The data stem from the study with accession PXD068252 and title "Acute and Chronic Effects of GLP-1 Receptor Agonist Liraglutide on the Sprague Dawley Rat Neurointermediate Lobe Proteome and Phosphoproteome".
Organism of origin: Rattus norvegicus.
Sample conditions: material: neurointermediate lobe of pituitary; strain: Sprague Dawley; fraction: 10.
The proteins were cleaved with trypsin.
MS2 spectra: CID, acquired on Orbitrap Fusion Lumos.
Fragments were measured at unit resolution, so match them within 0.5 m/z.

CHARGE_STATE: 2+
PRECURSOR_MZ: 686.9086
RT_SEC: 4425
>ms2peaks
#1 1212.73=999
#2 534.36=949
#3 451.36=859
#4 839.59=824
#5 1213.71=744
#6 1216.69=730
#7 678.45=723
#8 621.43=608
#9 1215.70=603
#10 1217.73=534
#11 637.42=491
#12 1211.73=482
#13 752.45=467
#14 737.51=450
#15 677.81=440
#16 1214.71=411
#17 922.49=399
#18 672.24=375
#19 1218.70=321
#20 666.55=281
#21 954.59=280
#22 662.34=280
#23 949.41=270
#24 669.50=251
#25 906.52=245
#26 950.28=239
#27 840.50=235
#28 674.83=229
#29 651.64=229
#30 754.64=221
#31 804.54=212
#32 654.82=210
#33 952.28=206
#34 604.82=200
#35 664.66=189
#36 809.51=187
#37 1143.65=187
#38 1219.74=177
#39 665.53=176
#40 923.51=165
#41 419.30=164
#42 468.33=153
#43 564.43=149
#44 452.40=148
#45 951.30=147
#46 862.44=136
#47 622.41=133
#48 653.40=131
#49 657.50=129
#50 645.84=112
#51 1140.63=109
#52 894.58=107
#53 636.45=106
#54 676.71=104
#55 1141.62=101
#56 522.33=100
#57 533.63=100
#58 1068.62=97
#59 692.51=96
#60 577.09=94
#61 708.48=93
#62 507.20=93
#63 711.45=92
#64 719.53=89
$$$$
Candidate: (+304.21)-NDFAGLK(+304.21) (0.99)
Formula: C50[13C]14H103N11[15N]4O17 | Calculated monoisotopic mass: 1371.8007 Da | Share of listed intensity explained: 34% | Cleavages seen: 6 of 6 | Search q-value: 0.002 | Observed mass: 1371.803 Da
Peak annotations:
ion	m/z
b2	534.36
y1	451.36
y5	839.59
y3	621.43
b4	752.45
precursor-H2O++	677.81
b6	922.49
y6	954.59
y5 iso1	840.50
b5	809.51
b6 iso1	923.51
b1	419.30
y2	564.43
y1 iso1	452.40
y3 iso1	622.41
a3	653.40
a6	894.58
y4	692.51